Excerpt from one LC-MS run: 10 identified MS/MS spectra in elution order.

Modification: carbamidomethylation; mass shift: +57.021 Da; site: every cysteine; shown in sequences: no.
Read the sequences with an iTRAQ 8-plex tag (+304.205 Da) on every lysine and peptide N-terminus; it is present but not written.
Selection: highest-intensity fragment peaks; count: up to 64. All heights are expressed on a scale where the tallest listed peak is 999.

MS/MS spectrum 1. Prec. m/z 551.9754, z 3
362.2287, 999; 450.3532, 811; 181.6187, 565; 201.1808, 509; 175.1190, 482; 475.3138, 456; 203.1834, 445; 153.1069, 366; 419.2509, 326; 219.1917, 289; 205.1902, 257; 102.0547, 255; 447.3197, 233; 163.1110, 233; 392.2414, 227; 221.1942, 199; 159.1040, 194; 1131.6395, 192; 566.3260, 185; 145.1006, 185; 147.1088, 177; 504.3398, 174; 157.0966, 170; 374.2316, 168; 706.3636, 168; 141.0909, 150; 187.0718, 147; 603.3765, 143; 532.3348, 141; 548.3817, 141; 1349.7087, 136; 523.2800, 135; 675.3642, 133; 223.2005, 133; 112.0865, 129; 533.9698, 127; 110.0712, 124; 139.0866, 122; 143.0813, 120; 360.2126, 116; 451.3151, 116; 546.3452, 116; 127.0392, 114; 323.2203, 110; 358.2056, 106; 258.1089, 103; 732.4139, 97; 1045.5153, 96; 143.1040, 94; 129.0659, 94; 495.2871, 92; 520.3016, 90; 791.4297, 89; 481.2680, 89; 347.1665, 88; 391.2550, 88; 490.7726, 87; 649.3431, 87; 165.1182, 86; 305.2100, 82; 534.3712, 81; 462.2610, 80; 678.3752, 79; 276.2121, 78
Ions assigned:
ion	m/z
imm(E)	102.0547
b1	392.2414
y7	1131.6395
y7^2	566.3260
y2	548.3817
b2	523.2800
imm(R-17)	112.0865
y1	451.3151
a2	495.2871
whole tag	305.2100
Proposed peptides:
- SMPSNERPK	probable, 90%
Mods: only the fixed ones
Theoretical neutral mass: 1652.9129 Da
Explained intensity: 12%

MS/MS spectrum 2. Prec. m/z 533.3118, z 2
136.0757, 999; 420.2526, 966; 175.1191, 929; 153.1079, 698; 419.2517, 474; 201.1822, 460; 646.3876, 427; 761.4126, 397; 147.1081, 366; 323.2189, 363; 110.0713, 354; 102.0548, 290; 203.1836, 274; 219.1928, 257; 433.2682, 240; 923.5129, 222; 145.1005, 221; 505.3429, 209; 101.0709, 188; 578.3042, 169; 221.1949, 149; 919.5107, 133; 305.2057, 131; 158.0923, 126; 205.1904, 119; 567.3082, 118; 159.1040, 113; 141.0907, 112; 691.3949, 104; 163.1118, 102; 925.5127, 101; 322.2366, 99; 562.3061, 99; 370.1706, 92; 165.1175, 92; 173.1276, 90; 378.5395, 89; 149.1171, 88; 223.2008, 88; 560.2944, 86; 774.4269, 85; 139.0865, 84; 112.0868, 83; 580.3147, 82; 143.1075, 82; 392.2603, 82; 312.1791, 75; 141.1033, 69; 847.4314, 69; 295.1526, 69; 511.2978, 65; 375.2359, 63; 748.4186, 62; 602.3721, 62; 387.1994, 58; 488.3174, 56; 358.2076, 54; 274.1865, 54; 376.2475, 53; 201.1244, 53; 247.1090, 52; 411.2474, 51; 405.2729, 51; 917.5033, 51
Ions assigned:
ion	m/z
y1	175.1191
y6	646.3876
b3	578.3042
y1-17	158.0923
b4	691.3949
b3-18	560.2944
b5-18	774.4269
imm(R-17)	112.0868
y3	375.2359
y4	488.3174
y3-17	358.2076
y2	274.1865
Proposed peptides:
- DGTITVR	probable, 95%
Mods: only the fixed ones
Theoretical neutral mass: 1064.6133 Da
Explained intensity: 18%
Protein: Filamin C (FLNC, A0A452FH25)
Residues: 1814-1820
Organism: Capra hircus

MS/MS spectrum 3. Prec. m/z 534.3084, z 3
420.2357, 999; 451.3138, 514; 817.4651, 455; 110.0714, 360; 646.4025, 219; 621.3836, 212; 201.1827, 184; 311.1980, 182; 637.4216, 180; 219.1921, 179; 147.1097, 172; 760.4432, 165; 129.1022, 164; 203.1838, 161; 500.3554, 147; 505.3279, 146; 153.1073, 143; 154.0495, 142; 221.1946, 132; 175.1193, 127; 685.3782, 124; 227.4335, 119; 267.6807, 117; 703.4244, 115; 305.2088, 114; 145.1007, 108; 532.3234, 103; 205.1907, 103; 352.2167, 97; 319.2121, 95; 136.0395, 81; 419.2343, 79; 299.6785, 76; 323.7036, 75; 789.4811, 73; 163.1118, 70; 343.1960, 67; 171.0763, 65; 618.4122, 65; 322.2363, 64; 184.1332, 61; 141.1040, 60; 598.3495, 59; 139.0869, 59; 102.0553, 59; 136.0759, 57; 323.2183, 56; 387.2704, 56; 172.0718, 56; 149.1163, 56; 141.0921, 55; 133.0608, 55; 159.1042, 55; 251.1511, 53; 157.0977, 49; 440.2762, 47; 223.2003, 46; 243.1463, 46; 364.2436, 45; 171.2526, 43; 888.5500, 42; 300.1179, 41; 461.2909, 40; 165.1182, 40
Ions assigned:
ion	m/z
b1	420.2357
y1	451.3138
b6	817.4651
b3	646.4025
y3-64	621.3836
b5	760.4432
a2	505.3279
y3	685.3782
y2-64^2	267.6807
b4	703.4244
whole tag	305.2088
y2^2	299.6785
y3^2	343.1960
a3	618.4122
y2	598.3495
int GGG	172.0718
Proposed peptides:
- DLLGGGVSM(ox)K	confident, 99%
Mods: oxidation on M9
Theoretical neutral mass: 1599.9116 Da
Explained intensity: 44%

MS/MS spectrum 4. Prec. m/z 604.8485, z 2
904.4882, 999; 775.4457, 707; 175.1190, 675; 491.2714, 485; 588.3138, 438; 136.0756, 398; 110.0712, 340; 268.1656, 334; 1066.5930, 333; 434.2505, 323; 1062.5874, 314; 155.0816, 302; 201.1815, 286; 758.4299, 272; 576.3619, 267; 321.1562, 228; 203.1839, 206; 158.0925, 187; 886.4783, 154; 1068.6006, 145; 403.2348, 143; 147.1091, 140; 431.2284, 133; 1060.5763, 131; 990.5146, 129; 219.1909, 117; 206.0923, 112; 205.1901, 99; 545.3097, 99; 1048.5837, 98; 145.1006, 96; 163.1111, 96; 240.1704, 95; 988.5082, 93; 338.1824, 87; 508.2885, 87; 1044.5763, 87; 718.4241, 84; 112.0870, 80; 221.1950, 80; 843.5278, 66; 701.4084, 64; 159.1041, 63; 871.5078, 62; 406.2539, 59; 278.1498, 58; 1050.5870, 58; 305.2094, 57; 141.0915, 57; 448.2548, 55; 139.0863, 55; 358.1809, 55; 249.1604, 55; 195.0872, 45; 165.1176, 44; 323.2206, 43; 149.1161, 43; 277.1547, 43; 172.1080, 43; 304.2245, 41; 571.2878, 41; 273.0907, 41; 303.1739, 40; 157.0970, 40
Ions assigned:
ion	m/z
y7	775.4457
y1	175.1190
b2	491.2714
y5-17	588.3138
imm(Y)	136.0756
int GLP	268.1656
b1	434.2505
int PG	155.0816
b5	758.4299
a3	576.3619
y2-17	321.1562
y1-17	158.0925
int PGLY	431.2284
y2	338.1824
y4	508.2885
y6	718.4241
imm(R-17)	112.0870
a6	843.5278
b4	701.4084
b6	871.5078
a1	406.2539
int LY-28	249.1604
int LY	277.1547
y5^2	303.1739
Proposed peptides:
- EGLPGLYR	confident, 98%
Mods: only the fixed ones
Theoretical neutral mass: 1207.6868 Da
Explained intensity: 51%

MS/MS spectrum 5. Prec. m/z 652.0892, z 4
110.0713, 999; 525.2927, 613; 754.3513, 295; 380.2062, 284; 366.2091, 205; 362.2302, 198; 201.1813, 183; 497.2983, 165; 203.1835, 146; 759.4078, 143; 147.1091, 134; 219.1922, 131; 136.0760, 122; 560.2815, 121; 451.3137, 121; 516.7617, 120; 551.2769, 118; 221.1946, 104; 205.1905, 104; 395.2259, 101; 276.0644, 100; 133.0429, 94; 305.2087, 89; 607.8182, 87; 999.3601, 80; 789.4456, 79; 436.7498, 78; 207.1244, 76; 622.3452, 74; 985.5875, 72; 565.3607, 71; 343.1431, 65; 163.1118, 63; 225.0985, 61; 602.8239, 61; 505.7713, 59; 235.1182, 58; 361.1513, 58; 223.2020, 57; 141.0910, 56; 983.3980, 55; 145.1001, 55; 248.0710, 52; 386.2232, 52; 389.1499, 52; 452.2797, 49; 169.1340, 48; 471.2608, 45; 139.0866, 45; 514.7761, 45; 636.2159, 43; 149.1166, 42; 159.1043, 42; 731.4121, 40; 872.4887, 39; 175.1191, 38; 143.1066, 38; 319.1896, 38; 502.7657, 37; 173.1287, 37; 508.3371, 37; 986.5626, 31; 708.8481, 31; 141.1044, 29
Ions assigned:
ion	m/z
imm(H)	110.0713
b2	525.2927
b10^2	754.3513
b4^2	380.2062
b1	362.2302
a2	497.2983
b4	759.4078
imm(Y)	136.0760
b7^2	560.2815
y1	451.3137
b6^2	516.7617
b7-18^2	551.2769
y4^2	395.2259
int CD	276.0644
imm(C(cam))	133.0429
whole tag	305.2087
b8-18^2	607.8182
y4	789.4456
b5^2	436.7498
int PH-28	207.1244
b3	622.3452
y6	985.5875
y2	565.3607
int LCS-18	343.1431
int HS	225.0985
int PH	235.1182
int LCS	361.1513
int CS	248.0710
y4-18^2	386.2232
int ICD	389.1499
a4	731.4121
b5	872.4887
Proposed peptides:
- GYPHLCSICDLPVHSNK	confident, 99%
Mods: only the fixed ones
Theoretical neutral mass: 2604.3402 Da
Explained intensity: 68%
Protein: Matrin-3 (MATR3, A0A8C2PFC6)
Residues: 336-352
Organism: Capra hircus

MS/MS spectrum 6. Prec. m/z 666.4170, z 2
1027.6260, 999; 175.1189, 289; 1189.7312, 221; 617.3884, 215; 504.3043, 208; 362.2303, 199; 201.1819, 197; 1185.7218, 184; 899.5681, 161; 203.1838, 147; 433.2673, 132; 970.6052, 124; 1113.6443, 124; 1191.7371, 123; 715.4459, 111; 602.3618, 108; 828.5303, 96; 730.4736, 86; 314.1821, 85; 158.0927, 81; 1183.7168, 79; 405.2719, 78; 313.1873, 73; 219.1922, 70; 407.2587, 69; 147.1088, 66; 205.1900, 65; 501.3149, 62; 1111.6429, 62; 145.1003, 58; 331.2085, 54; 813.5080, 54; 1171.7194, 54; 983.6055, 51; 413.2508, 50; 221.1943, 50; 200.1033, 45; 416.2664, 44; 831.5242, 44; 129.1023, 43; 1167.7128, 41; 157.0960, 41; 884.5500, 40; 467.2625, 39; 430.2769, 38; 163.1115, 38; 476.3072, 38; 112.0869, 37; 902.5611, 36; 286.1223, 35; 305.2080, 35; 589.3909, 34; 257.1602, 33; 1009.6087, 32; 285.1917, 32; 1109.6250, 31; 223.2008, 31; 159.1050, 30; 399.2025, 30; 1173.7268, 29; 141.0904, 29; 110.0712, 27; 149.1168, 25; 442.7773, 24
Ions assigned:
ion	m/z
y1	175.1189
b4	617.3884
b3	504.3043
b1	362.2303
y9	899.5681
b2	433.2673
y10	970.6052
y7	715.4459
y6	602.3618
y8	828.5303
b5	730.4736
y3-17	314.1821
y1-17	158.0927
a2	405.2719
y5	501.3149
y3	331.2085
b6-18	813.5080
y4-17	413.2508
b6	831.5242
int VG-28	129.1023
int VG	157.0960
b7-18	884.5500
y4	430.2769
imm(R-17)	112.0869
b7	902.5611
y2-17	257.1602
Proposed peptides:
- GAALITAVGVR	confident, 99%
Mods: only the fixed ones
Theoretical neutral mass: 1330.8239 Da
Explained intensity: 43%

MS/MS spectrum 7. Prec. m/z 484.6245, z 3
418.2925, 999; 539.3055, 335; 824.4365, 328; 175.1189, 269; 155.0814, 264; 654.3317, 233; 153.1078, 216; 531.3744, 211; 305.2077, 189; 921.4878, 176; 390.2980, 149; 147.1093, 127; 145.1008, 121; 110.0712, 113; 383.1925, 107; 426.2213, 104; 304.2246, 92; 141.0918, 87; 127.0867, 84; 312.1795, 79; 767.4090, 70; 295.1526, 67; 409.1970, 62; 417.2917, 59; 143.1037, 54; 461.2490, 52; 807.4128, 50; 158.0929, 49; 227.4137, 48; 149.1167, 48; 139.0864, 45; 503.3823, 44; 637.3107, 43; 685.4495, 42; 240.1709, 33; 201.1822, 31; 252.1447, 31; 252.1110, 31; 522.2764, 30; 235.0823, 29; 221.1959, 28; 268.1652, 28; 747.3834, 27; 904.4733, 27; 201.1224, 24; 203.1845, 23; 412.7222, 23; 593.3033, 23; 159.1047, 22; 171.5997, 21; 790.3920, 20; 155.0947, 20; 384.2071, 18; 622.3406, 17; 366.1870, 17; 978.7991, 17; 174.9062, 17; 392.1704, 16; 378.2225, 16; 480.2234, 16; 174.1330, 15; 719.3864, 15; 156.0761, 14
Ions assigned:
ion	m/z
b1	418.2925
y4	539.3055
y7	824.4365
y1	175.1189
int PG	155.0814
y5	654.3317
b2	531.3744
y8	921.4878
a1	390.2980
imm(H)	110.0712
int PGLD	383.1925
y3	426.2213
int PG-28	127.0867
y2	312.1795
y6	767.4090
y2-17	295.1526
y3-17	409.1970
y8^2	461.2490
y7-17	807.4128
y1-17	158.0929
a2	503.3823
y5-17	637.3107
b4	685.4495
int NH	252.1110
y4-17	522.2764
int LPG	268.1652
y8-17	904.4733
y7^2	412.7222
y6^2	384.2071
int DLNH	480.2234
Proposed peptides:
- LLPGLDLNHR	confident, 99%
Mods: only the fixed ones
Theoretical neutral mass: 1450.8563 Da
Explained intensity: 72%

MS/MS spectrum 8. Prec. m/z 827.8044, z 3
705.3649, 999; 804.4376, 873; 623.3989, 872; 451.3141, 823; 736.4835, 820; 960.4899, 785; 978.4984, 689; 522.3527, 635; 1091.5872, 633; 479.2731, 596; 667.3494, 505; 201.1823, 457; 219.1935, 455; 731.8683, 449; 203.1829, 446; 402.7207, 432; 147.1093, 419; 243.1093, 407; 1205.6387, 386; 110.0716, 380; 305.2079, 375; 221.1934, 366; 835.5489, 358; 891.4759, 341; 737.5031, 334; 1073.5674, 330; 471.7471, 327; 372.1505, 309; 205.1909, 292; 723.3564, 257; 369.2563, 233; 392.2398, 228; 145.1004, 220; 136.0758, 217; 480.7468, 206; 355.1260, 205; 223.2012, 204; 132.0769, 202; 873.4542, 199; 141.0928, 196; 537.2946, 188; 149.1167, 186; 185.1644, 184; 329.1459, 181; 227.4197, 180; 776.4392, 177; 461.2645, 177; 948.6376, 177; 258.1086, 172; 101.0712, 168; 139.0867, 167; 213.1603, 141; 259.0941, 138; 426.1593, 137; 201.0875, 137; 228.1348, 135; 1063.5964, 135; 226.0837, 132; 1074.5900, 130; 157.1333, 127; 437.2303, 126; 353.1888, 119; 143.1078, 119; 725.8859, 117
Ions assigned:
ion	m/z
b4	705.3649
b5	804.4376
y3	623.3989
y1	451.3141
y4	736.4835
b7-18	960.4899
b7	978.4984
y2	522.3527
b8	1091.5872
b2	479.2731
int NQ	243.1093
b9	1205.6387
y5	835.5489
b6	891.4759
b8-18	1073.5674
int NQE	372.1505
b1	392.2398
b6-18	873.4542
int LV-28	185.1644
int QEA	329.1459
a5	776.4392
b2-18	461.2645
y6	948.6376
int QE	258.1086
imm(Q)	101.0712
int LV	213.1603
int EA	201.0875
int IN	228.1348
Proposed peptides:
- SSPEVSSINQEALVLTAK	confident, 99%
Mods: only the fixed ones
Theoretical neutral mass: 2480.3947 Da
Explained intensity: 57%
Protein: Chromatin accessibility complex protein 1 (CHRAC1, A0A452EZ61)
Residues: 30-47
Organism: Capra hircus

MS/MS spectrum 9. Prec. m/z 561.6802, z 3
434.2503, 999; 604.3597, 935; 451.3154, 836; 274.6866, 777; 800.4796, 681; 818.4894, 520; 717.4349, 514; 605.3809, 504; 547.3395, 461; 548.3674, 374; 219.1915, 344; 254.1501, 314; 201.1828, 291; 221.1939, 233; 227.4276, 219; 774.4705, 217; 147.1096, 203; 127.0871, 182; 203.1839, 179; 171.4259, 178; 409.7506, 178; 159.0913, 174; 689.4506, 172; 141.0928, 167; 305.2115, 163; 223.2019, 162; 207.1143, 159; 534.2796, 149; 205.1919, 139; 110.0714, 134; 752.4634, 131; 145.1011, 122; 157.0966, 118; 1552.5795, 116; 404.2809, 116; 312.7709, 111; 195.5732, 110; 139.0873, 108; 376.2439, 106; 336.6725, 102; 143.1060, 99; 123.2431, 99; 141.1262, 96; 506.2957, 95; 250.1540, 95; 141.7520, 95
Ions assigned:
ion	m/z
b1	434.2503
b3	604.3597
y1	451.3154
y2^2	274.6866
b5-18	800.4796
b5	818.4894
b4	717.4349
y3	605.3809
b2	547.3395
y2	548.3674
a4	689.4506
whole tag	305.2115
y4	752.4634
Proposed peptides:
- EIGITLFGPK	confident, 99%
Mods: only the fixed ones
Theoretical neutral mass: 1682.0228 Da
Explained intensity: 58%
Protein: Ankyrin repeat and sterile alpha motif domain containing 3 (ANKS3, A0A452EY94)
Residues: 465-474
Organism: Capra hircus

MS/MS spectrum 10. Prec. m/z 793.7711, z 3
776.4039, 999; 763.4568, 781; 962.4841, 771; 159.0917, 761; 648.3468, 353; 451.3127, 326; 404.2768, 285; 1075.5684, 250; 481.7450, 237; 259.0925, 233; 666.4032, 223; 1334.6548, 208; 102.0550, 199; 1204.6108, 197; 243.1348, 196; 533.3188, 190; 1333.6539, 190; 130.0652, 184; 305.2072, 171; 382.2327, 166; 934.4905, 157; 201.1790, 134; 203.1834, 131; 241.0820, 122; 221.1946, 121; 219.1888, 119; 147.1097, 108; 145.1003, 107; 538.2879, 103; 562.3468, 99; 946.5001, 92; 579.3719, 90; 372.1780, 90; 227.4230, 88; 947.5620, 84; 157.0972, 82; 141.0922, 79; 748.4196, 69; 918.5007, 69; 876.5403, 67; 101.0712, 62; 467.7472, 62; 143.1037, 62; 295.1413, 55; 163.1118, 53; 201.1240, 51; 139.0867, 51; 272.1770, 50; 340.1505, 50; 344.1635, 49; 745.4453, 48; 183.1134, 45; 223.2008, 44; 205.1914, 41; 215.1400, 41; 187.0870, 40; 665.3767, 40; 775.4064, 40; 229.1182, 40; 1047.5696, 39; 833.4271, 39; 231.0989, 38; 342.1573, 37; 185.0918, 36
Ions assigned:
ion	m/z
b4	776.4039
y4	763.4568
b5	962.4841
imm(W)	159.0917
b3	648.3468
y1	451.3127
b1	404.2768
b6	1075.5684
int EE	259.0925
y3	666.4032
b8 isotope	1334.6548
imm(E)	102.0550
b7	1204.6108
int LE	243.1348
b2	533.3188
b8	1333.6539
y4^2	382.2327
a5	934.4905
int EE-18	241.0820
y2-17	562.3468
y2	579.3719
int PS-28	157.0972
y5	876.5403
imm(Q)	101.0712
int EV-28	201.1240
y4-18	745.4453
int LE-28	215.1400
int EV	229.1182
a6	1047.5696
int PS	185.0918
Proposed peptides:
- VEDQWLEEVALPSQK	confident, 99%
Mods: only the fixed ones
Theoretical neutral mass: 2378.2943 Da
Explained intensity: 72%

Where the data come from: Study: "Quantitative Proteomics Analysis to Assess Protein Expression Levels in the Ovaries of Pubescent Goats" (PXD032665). The sample was prepared from Capra hircus. Experimental condition: strain: Anhui white goat; material: ovary; itraq mix: prepubertal and pubertal ovaries. Peptides were produced with trypsin as the protease. The mass spectrometer was Q Exactive HF.